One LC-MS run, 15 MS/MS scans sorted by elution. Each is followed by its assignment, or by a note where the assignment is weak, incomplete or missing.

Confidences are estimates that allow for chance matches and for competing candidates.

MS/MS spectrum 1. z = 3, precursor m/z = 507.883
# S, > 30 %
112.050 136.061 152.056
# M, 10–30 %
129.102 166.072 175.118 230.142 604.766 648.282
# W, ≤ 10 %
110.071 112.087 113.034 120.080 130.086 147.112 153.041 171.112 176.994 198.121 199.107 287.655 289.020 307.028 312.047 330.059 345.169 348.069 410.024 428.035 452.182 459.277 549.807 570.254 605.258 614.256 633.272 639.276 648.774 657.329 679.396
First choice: KSS[Phospho]TSFDDDAGRR
Probability correct: 90%
Peak assignments: 175.118: y1, 459.277: y4, 230.142: y4++, 287.655: y5++, 345.169: y6++, 570.254: y10++, 604.766: y11-H3PO4++, 648.282: y12-H3PO4++, 198.121: b2-H2O, 199.107: b2-NH3, 112.087: imm. R-NH3, 120.080: imm. F

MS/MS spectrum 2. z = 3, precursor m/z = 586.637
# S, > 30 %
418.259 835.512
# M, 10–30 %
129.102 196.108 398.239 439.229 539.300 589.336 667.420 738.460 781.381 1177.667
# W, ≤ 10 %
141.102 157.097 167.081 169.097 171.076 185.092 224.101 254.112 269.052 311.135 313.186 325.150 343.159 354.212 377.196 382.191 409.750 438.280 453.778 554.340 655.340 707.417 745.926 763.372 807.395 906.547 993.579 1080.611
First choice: TS[Phospho]PSKPSSAPALRPGPK
Probability correct: 90%
Other possibilities: T[Phospho]SPSKPSSAPALRPGPK 5%
Same sequence; the site is what is uncertain.
Peak assignments for the leading candidate: 398.239: y4, 554.340: y5, 667.420: y6, 738.460: y7, 835.512: y8, 418.259: y8++, 906.547: y9, 453.778: y9++, 993.579: y10, 1080.611: y11, 1177.667: y12, 589.336: y12++, 269.052: b2, 129.102: y1-H2O, 409.750: y8-NH3++, 171.076: b2-H3PO4, 141.102: AP-CO internal, 157.097: PS-CO internal, 167.081: PS-H2O internal, 169.097: AP internal, 185.092: PS internal, 313.186: PSK internal, 343.159: PSSA internal, 438.280: PALR internal

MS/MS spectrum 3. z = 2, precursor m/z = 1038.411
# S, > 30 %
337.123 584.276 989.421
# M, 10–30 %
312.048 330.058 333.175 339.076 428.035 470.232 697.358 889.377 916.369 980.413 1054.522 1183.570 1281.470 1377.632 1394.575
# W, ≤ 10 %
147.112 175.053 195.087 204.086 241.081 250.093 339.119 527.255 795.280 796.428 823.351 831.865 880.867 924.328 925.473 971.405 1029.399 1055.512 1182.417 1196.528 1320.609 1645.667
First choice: AEDS[Phospho]SEGHEEEVLGGHGEK
Probability correct: 60%
Other possibilities: AEDSS[Phospho]EGHEEEVLGGHGEK 35%
Same sequence; the site is what is uncertain.
Peak assignments for the leading candidate: 147.112: y1, 333.175: y3, 470.232: y4, 527.255: y5, 584.276: y6, 697.358: y7, 796.428: y8, 925.473: y9, 1054.522: y10, 1183.570: y11, 1320.609: y12, 1377.632: y13, 880.867: y16++, 831.865: y16-H3PO4++, 889.377: y17-H3PO4++, 795.280: b8-H3PO4, 924.328: b9-H3PO4, 1182.417: b11-H3PO4, 1281.470: b12-H3PO4, 1394.575: b13-H3PO4, 1645.667: b16-H3PO4, 916.369: b18-H3PO4++, 989.421: prec-H3PO4++, 1029.399: prec-H2O++, 195.087: GH internal

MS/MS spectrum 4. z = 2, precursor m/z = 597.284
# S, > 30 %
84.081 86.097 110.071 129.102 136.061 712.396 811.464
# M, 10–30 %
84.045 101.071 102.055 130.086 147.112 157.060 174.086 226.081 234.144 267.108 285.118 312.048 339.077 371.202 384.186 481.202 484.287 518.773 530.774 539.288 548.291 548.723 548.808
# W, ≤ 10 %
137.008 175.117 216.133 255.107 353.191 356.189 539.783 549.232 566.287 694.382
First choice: SS[Phospho]QVDILHSK
Probability correct: 70%
Other possibilities: S[Phospho]SQVDILHSK 30%
Same sequence; the site is what is uncertain.
Peak assignments for the leading candidate: 147.112: y1, 234.144: y2, 371.202: y3, 484.287: y4, 712.396: y6, 811.464: y7, 129.102: y1-H2O, 130.086: y1-NH3, 216.133: y2-H2O, 353.191: y3-H2O, 694.382: y6-H2O, 157.060: b2-H3PO4, 285.118: b3-H3PO4, 384.186: b4-H3PO4, 548.291: prec-H3PO4++, 84.045: imm. Q-NH3, 84.081: imm. K-NH3, 86.097: imm. L/I, 101.071: imm. Q, 110.071: imm. H

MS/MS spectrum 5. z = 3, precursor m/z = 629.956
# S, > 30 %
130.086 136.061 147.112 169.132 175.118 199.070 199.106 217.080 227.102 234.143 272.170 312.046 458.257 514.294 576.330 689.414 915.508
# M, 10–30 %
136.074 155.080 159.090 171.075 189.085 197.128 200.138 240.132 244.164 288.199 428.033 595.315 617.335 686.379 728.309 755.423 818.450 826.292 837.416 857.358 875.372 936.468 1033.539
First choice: KASSSS[Phospho]ESEPELTQLSK
Probability correct: 20%
Other possibilities: KASS[Phospho]SSESEPELTQLSK 20%; KASSS[Phospho]SESEPELTQLSK 20%; KAS[Phospho]SSSESEPELTQLSK 20%; anything else 20%
Same sequence; the site is what is uncertain.
Peak assignments for the leading candidate: 147.112: y1, 234.143: y2, 576.330: y5, 689.414: y6, 818.450: y7, 915.508: y8, 458.257: y8++, 200.138: b2, 130.086: y1-NH3, 826.292: b8-H2O, 875.372: b9-H3PO4

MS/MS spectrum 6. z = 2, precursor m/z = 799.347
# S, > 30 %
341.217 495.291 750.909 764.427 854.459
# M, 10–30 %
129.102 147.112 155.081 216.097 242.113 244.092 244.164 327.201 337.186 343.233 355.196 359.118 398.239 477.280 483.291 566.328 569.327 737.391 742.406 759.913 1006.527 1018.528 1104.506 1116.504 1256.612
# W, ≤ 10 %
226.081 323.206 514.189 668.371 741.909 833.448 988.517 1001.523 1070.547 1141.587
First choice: NEDAS[Phospho]FPSTPEPVK
Probability correct: 99%
Peak assignments: 147.112: y1, 343.233: y3, 569.327: y5, 854.459: y8, 1001.523: y9, 244.092: b2, 359.118: b3, 129.102: y1-H2O, 1070.547: y10-H3PO4, 1141.587: y11-H3PO4, 1256.612: y12-H3PO4, 226.081: b2-H2O, 216.097: a2

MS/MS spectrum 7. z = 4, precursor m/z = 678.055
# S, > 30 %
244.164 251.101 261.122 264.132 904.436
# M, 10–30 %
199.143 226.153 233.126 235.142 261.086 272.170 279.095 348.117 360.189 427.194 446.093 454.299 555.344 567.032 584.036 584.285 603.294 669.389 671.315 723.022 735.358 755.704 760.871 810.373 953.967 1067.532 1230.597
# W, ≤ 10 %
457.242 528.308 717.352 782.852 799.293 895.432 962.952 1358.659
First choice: DYS[Phospho]PPYVPSHQQYSSSHNTPLPK
Probability correct: 98%
Peak assignments: 244.164: y2, 454.299: y4, 555.344: y5, 669.389: y6, 1067.532: y10, 1230.597: y11, 1358.659: y12, 904.436: y16++, 603.294: y16+++, 953.967: y17++, 723.022: y19+++, 279.095: b2, 446.093: b3, 226.153: y2-H2O, 671.315: y12-NH3++, 735.358: y13-NH3++, 895.432: y16-H2O++, 261.086: b2-H2O, 348.117: b3-H3PO4, 251.101: a2, 233.126: PY-CO internal, 261.122: PY internal, 360.189: PYV internal, 457.242: PPYV internal

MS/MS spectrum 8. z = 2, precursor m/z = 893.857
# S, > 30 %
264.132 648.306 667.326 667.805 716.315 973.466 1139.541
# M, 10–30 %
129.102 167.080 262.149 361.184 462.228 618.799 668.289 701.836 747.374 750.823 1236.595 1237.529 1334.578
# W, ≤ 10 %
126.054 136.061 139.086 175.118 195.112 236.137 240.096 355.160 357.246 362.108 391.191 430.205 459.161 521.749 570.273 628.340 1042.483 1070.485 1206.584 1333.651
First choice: STS[Phospho]PPPS[Phospho]PEVWAESR
Probability correct: 95%
Peak assignments: 175.118: y1, 262.149: y2, 391.191: y3, 462.228: y4, 648.306: y5, 747.374: y6, 973.466: y8, 1334.578: y11, 716.315: y12++, 1042.483: y9-H3PO4, 521.749: y9-H3PO4++, 1139.541: y10-H3PO4, 570.273: y10-H3PO4++, 1236.595: y11-H3PO4, 618.799: y11-H3PO4++, 1333.651: y12-H3PO4, 667.326: y12-H3PO4++, 750.823: y13-H3PO4++, 355.160: b4-H3PO4, 195.112: PP internal, 362.108: S[Phospho]PP internal, 459.161: S[Phospho]PPP internal

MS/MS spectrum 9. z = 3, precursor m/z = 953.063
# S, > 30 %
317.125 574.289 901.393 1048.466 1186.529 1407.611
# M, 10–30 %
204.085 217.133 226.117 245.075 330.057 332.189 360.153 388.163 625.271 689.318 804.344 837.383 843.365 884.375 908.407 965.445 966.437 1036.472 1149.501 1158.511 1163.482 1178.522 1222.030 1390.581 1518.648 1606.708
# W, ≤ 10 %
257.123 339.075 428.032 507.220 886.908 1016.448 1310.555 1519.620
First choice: MGQAGS[Phospho]TISNSHAQPFDFPDDNQNAK
Probability correct: 40%
Other possibilities: MGQAGST[Phospho]ISNSHAQPFDFPDDNQNAK 20%; MGQAGSTIS[Phospho]NSHAQPFDFPDDNQNAK 20%; MGQAGSTISNS[Phospho]HAQPFDFPDDNQNAK 10%
Same sequence; the site is what is uncertain.
Peak assignments for the leading candidate: 332.189: y3, 574.289: y5, 689.318: y6, 804.344: y7, 901.393: y8, 1048.466: y9, 1163.482: y10, 1310.555: y11, 1407.611: y12, 1606.708: y14, 1016.448: y18++, 317.125: b3, 388.163: b4, 884.375: y8-NH3, 1390.581: y12-NH3, 1518.648: y13-NH3, 1186.529: y22-H3PO4++, 1222.030: y23-H3PO4++, 226.117: QP internal, 257.123: GQA internal, 360.153: PFD internal, 507.220: PFDF internal

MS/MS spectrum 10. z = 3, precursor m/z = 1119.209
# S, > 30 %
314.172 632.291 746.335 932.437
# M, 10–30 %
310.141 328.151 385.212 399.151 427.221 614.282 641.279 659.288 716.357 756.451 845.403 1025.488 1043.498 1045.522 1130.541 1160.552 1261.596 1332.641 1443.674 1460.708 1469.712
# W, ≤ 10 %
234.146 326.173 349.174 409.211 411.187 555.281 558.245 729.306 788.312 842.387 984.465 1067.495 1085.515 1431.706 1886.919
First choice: AELAPETTETPVETPETVQATDLSVNPGEDSK
Probability correct: 90%
Peak assignments: 234.146: y2, 349.174: y3, 632.291: y6, 746.335: y7, 845.403: y8, 932.437: y9, 1045.522: y10, 1160.552: y11, 1261.596: y12, 1332.641: y13, 1460.708: y14, 1886.919: y18, 314.172: b3, 385.212: b4, 1043.498: b10, 1469.712: b14, 614.282: y6-H2O, 729.306: y7-NH3, 1443.674: y14-NH3, 1025.488: b10-H2O, 310.141: PET-H2O internal, 326.173: PVE internal, 328.151: PET internal, 399.151: PGED internal, 427.221: ETPV internal, 555.281: PETVQ internal, 558.245: PETTE internal, 659.288: PETTET internal

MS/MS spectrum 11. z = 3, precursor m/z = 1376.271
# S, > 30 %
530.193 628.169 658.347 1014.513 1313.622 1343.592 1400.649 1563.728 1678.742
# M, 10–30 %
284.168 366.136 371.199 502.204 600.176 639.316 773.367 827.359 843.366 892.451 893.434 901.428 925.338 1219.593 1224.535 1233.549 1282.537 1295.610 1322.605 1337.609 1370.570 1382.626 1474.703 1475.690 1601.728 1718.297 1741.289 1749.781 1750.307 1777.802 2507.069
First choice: QS[Phospho]PDHPTVGAGMLHITENGPTEVDYSPSDIQDSSLSHK
Probability correct: 90%
Peak assignments: 284.168: y2, 371.199: y3, 658.347: y6, 773.367: y7, 901.428: y8, 1014.513: y9, 1313.622: y12, 1400.649: y13, 1563.728: y14, 1678.742: y15, 1777.802: y16, 1282.537: b24++, 1295.610: y12-H2O, 1382.626: y13-H2O, 628.169: b5-NH3, 925.338: b8-NH3, 1233.549: b24-H3PO4++, 1343.592: prec-H3PO4+++, 1370.570: prec-NH3+++

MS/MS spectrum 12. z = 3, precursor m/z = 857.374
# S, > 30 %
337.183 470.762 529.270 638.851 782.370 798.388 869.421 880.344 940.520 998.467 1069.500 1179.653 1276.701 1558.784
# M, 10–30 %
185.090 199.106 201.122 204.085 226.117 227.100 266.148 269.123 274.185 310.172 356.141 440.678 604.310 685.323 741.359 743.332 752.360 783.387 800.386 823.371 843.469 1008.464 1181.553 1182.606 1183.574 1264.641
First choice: GIGGM[Oxidation]KPS[Phospho]M[Oxidation]SDTNLAEAGHFFYK
Probability correct: 40%
Other possibilities: GIGGM[Oxidation]KPSM[Oxidation]S[Phospho]DTNLAEAGHFFYK 35%; GIGGM[Oxidation]KPSM[Oxidation]SDT[Phospho]NLAEAGHFFYK 15%
Same sequence; the site is what is uncertain.
Peak assignments for the leading candidate: 310.172: y2, 604.310: y4, 741.359: y5, 798.388: y6, 869.421: y7, 998.467: y8, 1069.500: y9, 1182.606: y10, 800.386: y14++, 1008.464: b20-H3PO4++

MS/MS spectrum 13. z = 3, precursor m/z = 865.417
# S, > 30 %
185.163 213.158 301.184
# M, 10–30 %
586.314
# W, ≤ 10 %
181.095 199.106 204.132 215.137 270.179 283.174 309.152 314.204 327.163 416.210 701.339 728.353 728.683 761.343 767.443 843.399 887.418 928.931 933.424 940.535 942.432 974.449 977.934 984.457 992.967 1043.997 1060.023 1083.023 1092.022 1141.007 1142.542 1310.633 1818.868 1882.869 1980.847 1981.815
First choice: VLTPTQVM[Oxidation]NRPSS[Phospho]ISWDGLDPGK
Probability correct: 50%
Other possibilities: VLTPTQVM[Oxidation]NRPS[Phospho]SISWDGLDPGK 45%
Same sequence; the site is what is uncertain.
Peak assignments for the leading candidate: 204.132: y2, 301.184: y3, 416.210: y4, 586.314: y6, 701.339: y7, 887.418: y8, 974.449: y9, 977.934: y17++, 1141.007: y20++, 213.158: b2, 314.204: b3, 283.174: y3-H2O, 992.967: y18-H3PO4++, 1092.022: y20-H3PO4++, 1142.542: y21-H3PO4++, 185.163: a2, 181.095: TP-H2O internal, 199.106: TP internal, 215.137: LT internal, 309.152: PTQ-H2O internal, 327.163: PTQ internal

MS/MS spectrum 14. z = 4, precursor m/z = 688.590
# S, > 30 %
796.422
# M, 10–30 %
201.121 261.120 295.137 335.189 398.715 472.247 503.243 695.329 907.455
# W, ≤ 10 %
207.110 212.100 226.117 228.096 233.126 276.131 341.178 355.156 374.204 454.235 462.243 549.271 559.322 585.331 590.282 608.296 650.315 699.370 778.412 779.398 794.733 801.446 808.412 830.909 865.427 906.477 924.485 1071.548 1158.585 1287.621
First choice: LSAS[Phospho]PQELGKPYLESFQPNLHSTK
Probability correct: 95%
Peak assignments: 335.189: y3, 472.247: y4, 585.331: y5, 699.370: y6, 796.422: y7, 398.715: y7++, 924.485: y8, 1071.548: y9, 1158.585: y10, 1287.621: y11, 830.909: y14++, 201.121: b2, 454.235: y4-H2O, 778.412: y7-H2O, 779.398: y7-NH3, 906.477: y8-H2O, 907.455: y8-NH3, 341.178: b4-H3PO4, 695.329: b7-H3PO4, 808.412: b8-H3PO4, 865.427: b9-H3PO4, 212.100: PN internal, 226.117: PQ internal, 233.126: PY-CO internal, 261.120: PY internal, 276.131: FQ internal, 355.156: PQE internal, 374.204: PYL internal, 462.243: PNLH internal, 503.243: PYLE internal, 549.271: PNLHS internal, 650.315: PNLHST internal

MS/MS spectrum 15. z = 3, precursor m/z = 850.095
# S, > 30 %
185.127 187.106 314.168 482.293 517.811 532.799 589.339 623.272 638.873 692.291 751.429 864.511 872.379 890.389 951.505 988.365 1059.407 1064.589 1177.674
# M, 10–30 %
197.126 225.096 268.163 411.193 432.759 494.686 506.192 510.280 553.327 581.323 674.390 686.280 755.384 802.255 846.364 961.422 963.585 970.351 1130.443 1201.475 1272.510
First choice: LAEPVASSPVLIVAAAAPTS[Phospho]PDHSPA
Probability correct: 99%
Peak assignments: 187.106: y2, 411.193: y4, 623.272: y6, 988.365: y9, 494.686: y9++, 1059.407: y10, 1130.443: y11, 1201.475: y12, 1272.510: y13, 185.127: b2, 314.168: b3, 581.323: b6, 755.384: b8, 951.505: b10, 1064.589: b11, 1177.674: b12, 692.291: y7-H3PO4, 890.389: y9-H3PO4, 970.351: y9-H2O, 961.422: y10-H3PO4, 553.327: a6, 197.126: PV internal, 225.096: HS internal, 268.163: PVA internal

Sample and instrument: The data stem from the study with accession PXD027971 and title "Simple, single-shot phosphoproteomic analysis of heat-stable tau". Species listed for the study: Macaca mulatta and Rattus norvegicus. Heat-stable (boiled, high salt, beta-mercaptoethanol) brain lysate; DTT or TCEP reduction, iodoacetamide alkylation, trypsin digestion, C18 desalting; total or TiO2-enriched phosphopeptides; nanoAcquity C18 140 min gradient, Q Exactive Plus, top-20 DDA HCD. Digestion of the proteins employed trypsin.